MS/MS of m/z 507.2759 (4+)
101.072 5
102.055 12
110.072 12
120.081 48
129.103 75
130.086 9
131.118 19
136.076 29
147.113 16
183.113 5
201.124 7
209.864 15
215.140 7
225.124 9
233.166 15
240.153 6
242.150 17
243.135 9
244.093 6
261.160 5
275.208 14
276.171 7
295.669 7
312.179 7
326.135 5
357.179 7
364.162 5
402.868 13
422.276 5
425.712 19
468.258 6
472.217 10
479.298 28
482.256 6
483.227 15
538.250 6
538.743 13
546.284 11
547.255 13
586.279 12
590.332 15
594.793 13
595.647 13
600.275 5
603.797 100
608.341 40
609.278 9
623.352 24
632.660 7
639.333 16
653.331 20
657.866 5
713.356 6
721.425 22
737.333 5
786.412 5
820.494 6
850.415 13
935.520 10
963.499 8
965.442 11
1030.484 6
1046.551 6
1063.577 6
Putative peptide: LQAERN[Deamidated]HLQDVLEGFKK
ID confidence: 90%
Also possible: LQ[Deamidated]AERNHLQDVLEGFKK, 5%
Mods: deamidation on N6; Calculated monoisotopic mass: 2025.0643 Da; Intensity explained: 70%; Cleavages seen: 12 of 16; Protein: Keratin, type II cuticular Hb4 (KRT84, Q9NSB2); Protein positions: 235-251; Species: Homo sapiens; Neutral mass: 2025.074 Da; Order not fixed by the main ion series: L1-Q2, A3-N6
Fragment ions under the best match:
  603.797 b_10^2
  129.103 y_1-H2O
  120.081 imm. F
  608.341 y_5
  479.298 y_4
  721.425 y_6
  653.331 b_11^2
  425.712 b_7^2
  242.150 b_2
  147.113 y_1
  590.332 y_5-H2O
  275.208 y_2
  850.415 b_7
  595.647 y_15^3
  402.868 b_10^3
  594.793 b_10-H2O^2
  102.055 imm. E
  110.072 imm. H
  546.284 b_9^2
  935.520 y_8
  472.217 int(AERN[Deamidated])
  130.086 y_1-NH3
  243.135 int(LE)
  225.124 b_2-NH3
  963.499 b_8
  295.669 y_5-H2O^2
  215.140 int(LE-CO)
  276.171 int(FK)
  357.179 b_6^2
  240.153 y_4^2
  713.356 b_6
  820.494 y_7
  482.256 b_8^2
  1046.551 y_9-NH3
  1063.577 y_9
  244.093 int(QD)
  422.276 y_3
  101.072 imm. Q

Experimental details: The biological source of the sample is Homo sapiens. The peptides come from proteins digested with trypsin. Tandem mass spectra were obtained by HCD.